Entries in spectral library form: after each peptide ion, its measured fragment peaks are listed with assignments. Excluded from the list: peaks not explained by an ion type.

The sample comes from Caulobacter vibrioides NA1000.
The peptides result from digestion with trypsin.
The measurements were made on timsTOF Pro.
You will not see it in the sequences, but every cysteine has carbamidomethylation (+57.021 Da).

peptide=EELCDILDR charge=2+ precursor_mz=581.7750
231.097 10 a2
241.080 5 b2-18
259.092 15 b2
273.118 5 y2-17
276.063 10 int(CD)
290.147 9 y2
354.165 11 b3-18
372.178 2 b3
386.201 5 y3-17
389.149 19 int(LCD)
396.189 10 y6^2
403.231 44 y3
502.233 4 int(LCDI)
514.193 1 b4-18
516.314 44 y4
572.766 2 prec-18^2
573.256 2 prec-17^2
629.226 7 b5-18
631.341 100 y5
647.233 3 b5
760.315 2 b6
791.371 95 y6
887.430 2 y7-17
904.455 58 y7
1033.502 4 y8
Match confidence: confident, 99%

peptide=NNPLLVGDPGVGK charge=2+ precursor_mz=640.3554
229.091 9 b2
254.148 3 int(PGV)
303.204 7 y3
309.118 6 b3-17
311.171 3 int(PGVG)
324.227 17 int(PLL)
326.144 15 b3
360.228 9 y4
411.237 13 a4
422.203 21 b4-17
423.294 8 int(PLLV)
439.231 17 b4
457.277 100 y5
524.322 2 a5
535.287 16 b5-17
552.314 15 b5
572.300 7 y6
595.344 13 int(PLLVGD)
629.325 60 y7
634.354 8 b6-17
651.382 4 b6
728.393 70 y8
806.404 4 b8-17
841.478 59 y9
954.563 26 y10
1051.616 87 y11
Match confidence: confident, 99%

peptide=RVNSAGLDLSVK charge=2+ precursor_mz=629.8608
333.212 2 y3
446.296 3 y4
507.271 1 b10^2
585.311 1 b6
698.397 2 b7
813.423 8 b8
926.501 1 b9
985.537 1 y10-18
995.525 3 b10-18
1013.543 3 b10
1112.604 2 b11
1258.713 100 prec
Match confidence: confident, 99%